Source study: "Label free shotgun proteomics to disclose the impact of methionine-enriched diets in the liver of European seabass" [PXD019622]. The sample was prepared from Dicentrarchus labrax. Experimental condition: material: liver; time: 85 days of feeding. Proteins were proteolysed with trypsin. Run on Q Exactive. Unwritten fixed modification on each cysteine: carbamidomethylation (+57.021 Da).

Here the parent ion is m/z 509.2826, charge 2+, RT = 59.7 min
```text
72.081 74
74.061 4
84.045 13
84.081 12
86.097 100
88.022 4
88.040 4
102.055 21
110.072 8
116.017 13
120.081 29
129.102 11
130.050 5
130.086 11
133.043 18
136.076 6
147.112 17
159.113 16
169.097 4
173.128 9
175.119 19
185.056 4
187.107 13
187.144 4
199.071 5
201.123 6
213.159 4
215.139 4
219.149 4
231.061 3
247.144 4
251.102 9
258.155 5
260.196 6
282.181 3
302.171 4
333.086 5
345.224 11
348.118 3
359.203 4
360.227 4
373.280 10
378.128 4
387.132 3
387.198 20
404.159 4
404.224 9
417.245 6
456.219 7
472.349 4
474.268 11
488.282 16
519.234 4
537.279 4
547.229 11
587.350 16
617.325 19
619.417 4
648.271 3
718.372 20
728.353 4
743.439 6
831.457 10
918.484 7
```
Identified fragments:
ion	m/z
y(1)	175.119
y(3)	417.245
y(4)	488.282
y(5)	617.325
y(6)	718.372
y(7)	831.457
y(8)	918.484
b(2)	187.107
b(2)-H2O	169.097
b(3)-H2O	282.181
a(2)	159.113
int(SL-CO)	173.128
int(LT-CO)	187.144
int(SL)	201.123
int(LT)	215.139
int(SLT)	302.171
V immonium	72.081
T immonium	74.061
E-H2O immonium	84.045
L/I immonium	86.097
E immonium	102.055
Best match: VSLTEAIER
Assignment confidence: very strong, 99%
Modifications: none; Elemental formula: C43H76N12O16; Theoretical neutral mass: 1016.5502 Da; Precursor mass error: +0.4 ppm; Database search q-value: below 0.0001